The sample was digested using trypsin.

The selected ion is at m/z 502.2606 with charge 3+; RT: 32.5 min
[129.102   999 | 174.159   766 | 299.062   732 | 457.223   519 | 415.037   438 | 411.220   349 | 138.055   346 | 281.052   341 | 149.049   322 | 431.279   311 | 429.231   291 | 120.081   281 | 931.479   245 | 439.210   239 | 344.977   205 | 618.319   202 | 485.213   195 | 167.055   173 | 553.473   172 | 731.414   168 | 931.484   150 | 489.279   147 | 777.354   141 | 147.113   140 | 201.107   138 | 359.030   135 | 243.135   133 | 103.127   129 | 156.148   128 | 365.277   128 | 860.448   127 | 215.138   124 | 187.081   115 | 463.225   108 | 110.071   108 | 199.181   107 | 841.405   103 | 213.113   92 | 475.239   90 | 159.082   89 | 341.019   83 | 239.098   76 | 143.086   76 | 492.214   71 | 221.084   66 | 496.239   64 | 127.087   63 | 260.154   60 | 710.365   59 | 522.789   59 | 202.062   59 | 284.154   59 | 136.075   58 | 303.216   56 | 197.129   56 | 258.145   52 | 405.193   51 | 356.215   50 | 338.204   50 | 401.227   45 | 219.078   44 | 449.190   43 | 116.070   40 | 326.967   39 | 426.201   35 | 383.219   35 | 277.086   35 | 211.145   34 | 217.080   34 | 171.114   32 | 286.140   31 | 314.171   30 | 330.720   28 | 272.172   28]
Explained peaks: 303.216 [y2], 489.279 [y4], 618.319 [y5], 731.414 [y6], 860.448 [y7], 931.484 [y8], 522.789 [y9 2+], 219.078 [b2]
Top candidate: AM(ox)ELIAELEGEKR
ID confidence: probable
Modified residues: oxidation on M2; Chemical formula: C63H109N17O23S; Monoisotopic mass: 1503.7603 Da; Intensity explained: 8%; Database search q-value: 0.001; Order not shown by the fragments: A1-M2, E3-L4, G10-E11, K12-R13